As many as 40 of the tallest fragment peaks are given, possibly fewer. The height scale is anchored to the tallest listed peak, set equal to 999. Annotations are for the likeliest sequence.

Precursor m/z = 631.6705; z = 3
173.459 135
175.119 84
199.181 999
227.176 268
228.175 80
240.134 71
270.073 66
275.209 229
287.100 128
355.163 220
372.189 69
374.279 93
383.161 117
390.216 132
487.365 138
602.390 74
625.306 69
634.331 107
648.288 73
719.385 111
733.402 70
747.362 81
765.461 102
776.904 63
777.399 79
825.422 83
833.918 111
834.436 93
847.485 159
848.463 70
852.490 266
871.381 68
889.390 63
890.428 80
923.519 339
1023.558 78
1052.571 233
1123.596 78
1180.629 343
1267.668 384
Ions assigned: 199.181 a2, 227.176 b2, 275.209 y2, 287.100 NN[Deamidated]G internal, 374.279 y3, 487.365 y4, 602.390 y5, 634.331 y12++, 719.385 y14++, 765.461 y6, 776.904 y15++, 777.399 y15++ 13C, 825.422 y16-NH3++, 833.918 y16++, 852.490 y7, 923.519 y8, 1052.571 y9, 1123.596 y10, 1180.629 y11, 1267.668 y12
Interpretation: IINN[Deamidated]GLSGAEASYDLVKK [0.95]
Chemical formula: C83H137N21O29
Theoretical neutral mass: 1891.9891 Da
Mass error: +0.3 ppm
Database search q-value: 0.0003
Protein's organism: Fusobacterium nucleatum
Observed mass: 1891.990 Da

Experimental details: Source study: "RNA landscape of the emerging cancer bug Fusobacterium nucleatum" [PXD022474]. The sample was sourced from Fusobacterium nucleatum subsp. nucleatum ATCC 23726. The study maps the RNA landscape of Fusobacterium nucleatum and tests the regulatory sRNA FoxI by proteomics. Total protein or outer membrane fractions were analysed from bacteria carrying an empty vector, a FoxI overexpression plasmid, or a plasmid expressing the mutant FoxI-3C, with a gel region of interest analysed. Digestion: trypsin. Recorded with HCD fragmentation (instrument: Orbitrap Fusion).